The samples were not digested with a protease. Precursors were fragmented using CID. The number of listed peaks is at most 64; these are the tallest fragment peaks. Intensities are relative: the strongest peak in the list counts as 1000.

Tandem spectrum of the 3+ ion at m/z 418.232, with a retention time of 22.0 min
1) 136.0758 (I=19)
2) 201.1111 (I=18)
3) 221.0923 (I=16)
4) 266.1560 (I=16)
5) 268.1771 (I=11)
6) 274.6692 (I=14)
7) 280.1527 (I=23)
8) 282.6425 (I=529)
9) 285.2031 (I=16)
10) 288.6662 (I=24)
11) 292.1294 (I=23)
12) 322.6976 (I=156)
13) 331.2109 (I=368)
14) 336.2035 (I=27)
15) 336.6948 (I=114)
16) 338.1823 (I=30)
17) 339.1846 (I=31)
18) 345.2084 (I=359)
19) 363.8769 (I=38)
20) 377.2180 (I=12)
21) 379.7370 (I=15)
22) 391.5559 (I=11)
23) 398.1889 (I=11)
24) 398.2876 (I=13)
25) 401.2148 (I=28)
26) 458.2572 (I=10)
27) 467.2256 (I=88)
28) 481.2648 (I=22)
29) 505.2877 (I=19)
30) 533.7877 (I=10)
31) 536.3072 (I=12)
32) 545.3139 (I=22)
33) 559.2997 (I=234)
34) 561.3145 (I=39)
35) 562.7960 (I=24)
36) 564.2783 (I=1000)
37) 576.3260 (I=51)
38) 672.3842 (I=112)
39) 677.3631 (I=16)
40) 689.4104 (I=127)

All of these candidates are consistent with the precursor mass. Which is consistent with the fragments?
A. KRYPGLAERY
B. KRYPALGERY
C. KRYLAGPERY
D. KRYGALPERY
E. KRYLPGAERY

Option D: KRYGALPERY. Matching the b and y ions to the spectrum gives 7 for A, 7 for B, 10 for C, 15 for D and 6 for E.

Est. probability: 0.99
Peaks accounted for:
* 136.0758 = Imm-Y
* 221.0923 = int YG
* 268.1771 = b2-NH3
* 280.1527 = b5-NH3^2
* 282.6425 = y4^2
* 285.2031 = b2
* 288.6662 = b5^2
* 292.1294 = int YGA
* 336.2035 = b6-H2O^2
* 336.6948 = b6-NH3^2
* 338.1823 = y2
* 339.1846 = y5^2
* 345.2084 = b6^2
* 458.2572 = b8^2
* 467.2256 = y3
* 505.2877 = b4
* 536.3072 = b9^2
* 559.2997 = b5-NH3
* 562.7960 = y9^2
* 564.2783 = y4
* 576.3260 = b5
* 672.3842 = b6-NH3
* 677.3631 = y5
* 689.4104 = b6